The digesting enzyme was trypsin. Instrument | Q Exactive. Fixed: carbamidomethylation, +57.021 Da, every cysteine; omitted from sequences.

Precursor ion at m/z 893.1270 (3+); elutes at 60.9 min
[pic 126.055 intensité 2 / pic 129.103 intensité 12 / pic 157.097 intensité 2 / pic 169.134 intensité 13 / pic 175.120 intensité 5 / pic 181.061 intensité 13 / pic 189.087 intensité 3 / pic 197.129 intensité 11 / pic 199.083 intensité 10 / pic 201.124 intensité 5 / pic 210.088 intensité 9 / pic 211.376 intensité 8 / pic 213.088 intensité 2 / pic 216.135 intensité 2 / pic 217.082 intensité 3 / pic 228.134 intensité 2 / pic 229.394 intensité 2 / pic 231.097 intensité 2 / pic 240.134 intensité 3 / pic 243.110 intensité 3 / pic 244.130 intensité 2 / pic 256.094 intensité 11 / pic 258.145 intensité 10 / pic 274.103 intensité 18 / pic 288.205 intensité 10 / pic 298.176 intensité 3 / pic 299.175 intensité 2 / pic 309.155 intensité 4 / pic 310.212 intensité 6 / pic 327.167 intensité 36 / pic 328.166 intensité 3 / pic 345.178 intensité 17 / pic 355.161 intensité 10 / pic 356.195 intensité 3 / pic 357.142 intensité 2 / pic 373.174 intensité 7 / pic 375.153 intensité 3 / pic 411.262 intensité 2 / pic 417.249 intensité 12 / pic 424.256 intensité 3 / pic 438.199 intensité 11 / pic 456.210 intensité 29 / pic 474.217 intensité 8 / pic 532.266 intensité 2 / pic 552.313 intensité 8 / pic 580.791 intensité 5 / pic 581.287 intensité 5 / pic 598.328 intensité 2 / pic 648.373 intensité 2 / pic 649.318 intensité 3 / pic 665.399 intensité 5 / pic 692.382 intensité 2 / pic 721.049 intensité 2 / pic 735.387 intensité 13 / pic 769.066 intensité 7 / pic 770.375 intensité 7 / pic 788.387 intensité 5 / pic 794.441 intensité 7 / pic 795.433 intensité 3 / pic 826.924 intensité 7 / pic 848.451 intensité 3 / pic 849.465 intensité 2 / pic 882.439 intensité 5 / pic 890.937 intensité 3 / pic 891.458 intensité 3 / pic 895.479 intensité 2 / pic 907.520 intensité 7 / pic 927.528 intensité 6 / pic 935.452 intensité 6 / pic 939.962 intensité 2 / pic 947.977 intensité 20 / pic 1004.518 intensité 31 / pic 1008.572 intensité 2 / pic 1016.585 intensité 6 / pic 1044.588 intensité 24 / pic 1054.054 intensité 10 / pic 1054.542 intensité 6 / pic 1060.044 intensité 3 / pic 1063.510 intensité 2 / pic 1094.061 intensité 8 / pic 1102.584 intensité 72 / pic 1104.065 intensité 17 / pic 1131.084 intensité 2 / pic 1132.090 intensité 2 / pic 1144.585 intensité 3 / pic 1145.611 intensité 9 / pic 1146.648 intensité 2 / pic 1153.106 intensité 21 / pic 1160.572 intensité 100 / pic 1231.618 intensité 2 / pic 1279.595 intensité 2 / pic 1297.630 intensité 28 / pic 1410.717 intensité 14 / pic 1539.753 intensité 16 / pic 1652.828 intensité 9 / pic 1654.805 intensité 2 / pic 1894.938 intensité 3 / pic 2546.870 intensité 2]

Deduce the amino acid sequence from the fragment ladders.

Precursor m/z = 893.1270, charge = 3+, neutral mass = 2676.359 Da.

y ladder (C-terminus first), start = water + proton (19.018):
y1 175.120: +156.102 = R
y2 288.205: +113.085 = L/I
y3 417.249: +129.044 = E
y4 532.266: +115.017 = D
y6 788.387: +256.121 = maybe Q + Q
y7 935.452: +147.065 = F
y8 1063.510: +128.058 = Q
y9 1160.572: +97.062 = P
y10 1297.630: +137.058 = H
y11 1410.717: +113.087 = L/I
y12 1539.753: +129.036 = E
y13 1652.828: +113.075 = L/I
y15 1894.938: +242.110 = possibly E + L/I, or N + Q (order not shown)
Going from the last y ion to the whole peptide (MH+): 782.43 = unidentified residues

Series: b; read from: N-terminus; start: a proton (1.007):
b2 217.082: +216.075 = possibly D + T, or E + S (order not shown)
b3 274.103: +57.021 = G
b4 373.174: +99.071 = V
b5 474.217: +101.043 = T

The complement of y 1894.938 lies 309.22 from b 474.217: unidentified residues

Combined: [216.075 Da]GVT[309.22 Da][242.110 Da]LELHPQF[256.121 Da]DELR. These steps give only the mass of each gap. L is written for L/I.

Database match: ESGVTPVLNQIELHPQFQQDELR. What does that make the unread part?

Gap 216.075 -> ES (216.075)
Gap 309.22 -> PVL (309.205)
Gap 242.110 -> NQ (242.102)
Gap 256.121 -> QQ (256.117)
Whole peptide: calculated 2676.351 Da, measured 2676.359.

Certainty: secure
Labelled peaks: {"y1": 175.120, "y2": 288.205, "y3": 417.249, "y4": 532.266, "y6": 788.387, "y7": 935.452, "y8": 1063.510, "y9": 1160.572, "y9^2+": 580.791, "y10": 1297.630, "y10^2+": 649.318, "y11": 1410.717, "y12": 1539.753, "y12^2+": 770.375, "y13": 1652.828, "y13^2+": 826.924, "y14^2+": 890.937, "y15": 1894.938, "y15^2+": 947.977, "y16^2+": 1004.518, "y17^2+": 1054.054, "y18^2+": 1102.584, "y19^2+": 1153.106, "b2": 217.082, "b3": 274.103, "b4": 373.174, "b5": 474.217, "b20^2+": 1131.084, "y10-18": 1279.595, "y14-17^2+": 882.439, "y18-17^2+": 1094.061, "y19-17^2+": 1144.585, "b3-18": 256.094, "b4-18": 355.161, "b5-18": 456.210, "a2": 189.087, "a4": 345.178, "internal-GV-28": 129.103, "internal-GV": 157.097, "internal-PV-28": 169.134, "internal-PV": 197.129, "internal-VT": 201.124, "internal-LN": 228.134, "internal-GVT-18": 240.134, "internal-NQ": 243.110, "internal-SGV": 244.130, "internal-GVT": 258.145, "internal-VTP": 298.176, "internal-PVL": 310.212, "internal-LNQ": 356.195, "internal-TPVL": 411.262, "internal-PVLN": 424.256, "internal-PVLNQ": 552.313, "internal-PVLNQI": 665.399, "y9^2+ isotope": 581.287}